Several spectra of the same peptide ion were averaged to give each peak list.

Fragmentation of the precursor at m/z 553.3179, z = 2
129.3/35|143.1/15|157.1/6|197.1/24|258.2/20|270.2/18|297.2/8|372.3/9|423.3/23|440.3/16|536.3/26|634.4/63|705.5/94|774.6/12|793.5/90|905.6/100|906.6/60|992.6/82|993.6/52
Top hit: LSLSAVIMGSK
Confidence in the match: strong, 90%
Lower-ranked matches: nothing close
Theoretical neutral mass: 1104.6213 Da; Share of listed intensity explained: 67%; Backbone bonds with an ion: 4 of 10; Residues the ladder does not order: L3-S4, V6-K11
Ion assignments: 905.6 (y9); 705.5 (y7); 992.6 (y10); 634.4 (y6); 906.6 (y9 isotope); 993.6 (y10 isotope); 129.3 (y1-H2O); 774.6 (y8-H2O); 297.2 (b3-NH3)

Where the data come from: Material from Zea mays was analysed. The fragmentation method was HCD. Fragment tolerance: 0.5 m/z.